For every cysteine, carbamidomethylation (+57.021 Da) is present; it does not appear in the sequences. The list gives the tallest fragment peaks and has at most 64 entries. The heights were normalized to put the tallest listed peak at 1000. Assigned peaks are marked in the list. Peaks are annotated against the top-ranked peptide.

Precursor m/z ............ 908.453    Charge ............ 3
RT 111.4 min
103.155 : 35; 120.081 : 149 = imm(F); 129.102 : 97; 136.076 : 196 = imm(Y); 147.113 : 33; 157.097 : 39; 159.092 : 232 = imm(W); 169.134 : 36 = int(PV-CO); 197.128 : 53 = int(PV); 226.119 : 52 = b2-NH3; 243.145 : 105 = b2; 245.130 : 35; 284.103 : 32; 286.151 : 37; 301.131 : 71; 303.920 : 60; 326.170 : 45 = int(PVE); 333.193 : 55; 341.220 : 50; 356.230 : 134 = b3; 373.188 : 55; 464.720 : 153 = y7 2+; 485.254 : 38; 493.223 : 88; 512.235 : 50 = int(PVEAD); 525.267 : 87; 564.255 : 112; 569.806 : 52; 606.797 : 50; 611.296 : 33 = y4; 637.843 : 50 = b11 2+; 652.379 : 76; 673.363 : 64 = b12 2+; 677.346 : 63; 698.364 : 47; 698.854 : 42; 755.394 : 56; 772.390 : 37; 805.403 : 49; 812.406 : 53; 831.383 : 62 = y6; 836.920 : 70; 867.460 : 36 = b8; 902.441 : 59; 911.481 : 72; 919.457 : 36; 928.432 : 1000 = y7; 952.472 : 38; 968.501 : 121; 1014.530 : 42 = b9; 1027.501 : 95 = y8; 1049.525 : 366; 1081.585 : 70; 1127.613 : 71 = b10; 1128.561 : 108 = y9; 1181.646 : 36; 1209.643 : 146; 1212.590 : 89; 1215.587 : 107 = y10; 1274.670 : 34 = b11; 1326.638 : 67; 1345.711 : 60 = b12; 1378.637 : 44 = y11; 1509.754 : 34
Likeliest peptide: NKIPVEADFLFAYSTVPGYYSWR
Match probability: 99%
Mods: none
Formula: C131H183N29O35
Calculated mass: 2722.3431 Da
Bonds covered: 13 of 22
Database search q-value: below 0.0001
Protein match: Caspase-7 (Casp7, P97864)
Observed mass: 2722.337 Da
Order not fixed by the main ion series: N1-K2, P4-D8, G18-Y19, Y20-R23

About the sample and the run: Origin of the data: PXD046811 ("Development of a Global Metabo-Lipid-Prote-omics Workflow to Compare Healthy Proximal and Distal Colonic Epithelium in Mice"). Taxonomy: Mus musculus. Recorded for this sample: genotype: wild type; health: healthy. Digestion of the proteins employed trypsin. Mass spectrometer Q Exactive HF-X, fragmentation HCD.